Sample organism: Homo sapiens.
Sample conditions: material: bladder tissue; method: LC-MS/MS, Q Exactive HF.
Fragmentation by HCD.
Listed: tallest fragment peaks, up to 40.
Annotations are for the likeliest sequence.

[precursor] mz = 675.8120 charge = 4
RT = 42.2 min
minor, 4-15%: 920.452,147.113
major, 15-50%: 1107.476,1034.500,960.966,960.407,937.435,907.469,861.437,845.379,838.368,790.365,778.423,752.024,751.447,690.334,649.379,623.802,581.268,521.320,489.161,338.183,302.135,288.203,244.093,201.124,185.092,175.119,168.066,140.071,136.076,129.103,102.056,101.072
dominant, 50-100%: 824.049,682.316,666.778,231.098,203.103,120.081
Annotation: [(101.072, "Imm-Q"), (102.056, "Imm-E"), (120.081, "Imm-F"), (175.119, "y_1"), (203.103, "a_2"), (231.098, "b_2"), (521.320, "y_4"), (649.379, "y_5"), (752.024, "y_19^3"), (778.423, "y_6"), (790.365, "y_13^2"), (824.049, "y_21^3"), (907.469, "y_7"), (960.966, "y_16^2"), (1034.500, "y_17^2")]
First choice: TETN[Deamidated]GEFGKRPAEDMEEEQAFKR (very likely)
Modifications: deamidation on N4; Molecular formula: C113H174N32O43S; Theoretical neutral mass: 2699.2133 Da; Mass error: +2.1 ppm; Share of listed intensity explained: 48%; Bonds covered: 10 of 22; Species: Homo sapiens; Observed mass: 2699.219 Da; Order taken from the database: T1-E2, T3-N4, G5-E6, G8-R10, P11-E16, A20-K22